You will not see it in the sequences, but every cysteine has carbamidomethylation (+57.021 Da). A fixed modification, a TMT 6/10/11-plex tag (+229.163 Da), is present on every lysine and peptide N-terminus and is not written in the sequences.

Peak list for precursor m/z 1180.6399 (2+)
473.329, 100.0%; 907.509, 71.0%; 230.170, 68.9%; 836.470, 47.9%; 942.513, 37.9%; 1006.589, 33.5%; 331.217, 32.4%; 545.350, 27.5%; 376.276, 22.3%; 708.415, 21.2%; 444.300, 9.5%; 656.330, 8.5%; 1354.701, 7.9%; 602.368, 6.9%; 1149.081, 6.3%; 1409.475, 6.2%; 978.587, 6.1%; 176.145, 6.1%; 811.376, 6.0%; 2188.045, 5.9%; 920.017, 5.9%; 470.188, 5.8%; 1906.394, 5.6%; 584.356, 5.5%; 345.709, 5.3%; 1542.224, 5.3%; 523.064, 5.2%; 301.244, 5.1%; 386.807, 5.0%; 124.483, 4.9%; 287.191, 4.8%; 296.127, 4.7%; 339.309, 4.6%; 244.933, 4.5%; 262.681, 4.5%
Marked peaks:
mz,ion
376.276,y_1 +K
473.329,y_2 +P
602.368,y_3 +E
942.513,y_6 +PNE
1354.701,y_10
331.217,b_1 +T
444.300,b_2 +I
545.350,b_3 +T
708.415,b_4 +Y
836.470,b_5 +Q
907.509,b_6 +A
1006.589,b_7 +V
584.356,y_3-H2O
978.587,a_7
470.188,internal PNEE
230.170,intact tag
Hits:
1) TITYQAVPSEVPNEEPK, 99%
Modifications: only the fixed ones
Elemental formula: C100[13C]8H172N22[15N]2O34
Error: -1.0 ppm
Explained intensity: 83%
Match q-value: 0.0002
Order not shown by the fragments: P8-V11, P12-E14

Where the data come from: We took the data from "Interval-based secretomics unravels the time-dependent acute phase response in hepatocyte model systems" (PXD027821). The biological material was derived from Homo sapiens. Experimental condition: material: secretome (cell culture supernatant). The digest was prepared with trypsin. Tandem mass spectra were obtained on Q Exactive.